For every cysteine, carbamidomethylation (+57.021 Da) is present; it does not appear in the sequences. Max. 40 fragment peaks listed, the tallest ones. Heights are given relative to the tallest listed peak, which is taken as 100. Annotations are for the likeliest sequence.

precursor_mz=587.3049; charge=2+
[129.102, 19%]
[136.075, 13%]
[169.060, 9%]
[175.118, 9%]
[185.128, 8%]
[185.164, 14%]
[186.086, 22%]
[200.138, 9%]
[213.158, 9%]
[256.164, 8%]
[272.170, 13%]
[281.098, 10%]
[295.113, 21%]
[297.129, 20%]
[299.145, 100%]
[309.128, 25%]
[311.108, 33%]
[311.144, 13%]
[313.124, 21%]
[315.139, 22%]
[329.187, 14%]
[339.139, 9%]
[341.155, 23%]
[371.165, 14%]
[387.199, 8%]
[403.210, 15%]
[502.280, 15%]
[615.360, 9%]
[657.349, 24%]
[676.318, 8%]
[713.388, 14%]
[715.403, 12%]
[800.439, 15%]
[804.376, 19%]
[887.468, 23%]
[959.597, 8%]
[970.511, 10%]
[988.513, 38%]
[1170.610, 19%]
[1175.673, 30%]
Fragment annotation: y9+ at 988.513 | y8+ at 887.468 | b2+ at 186.086 | y7+ at 800.439 | y3+ at 403.210 | y4+ at 502.280 | y2+ at 272.170 | y9-H2O+ at 970.511 | b2-NH3+ at 169.060 | y5+ at 615.360 | y1+ at 175.118
Proposed peptides:
- GQTSGQIVMPR [almost certain]
Modified residues: none | Formula: C48H84N16O16S | Matched intensity: 24% | Bond coverage: 8 of 10 | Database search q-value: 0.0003 | Species: Mus musculus | Order taken from the database: G1-Q2, G5-Q6

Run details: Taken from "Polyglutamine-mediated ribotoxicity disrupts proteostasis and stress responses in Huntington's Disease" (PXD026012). The study's record names Homo sapiens and Mus musculus. The sample: method: HCD, Orbitrap MS/MS peak list (MaxQuant). The proteins were cleaved with trypsin. Note that fragments of known charge are reported as if singly charged.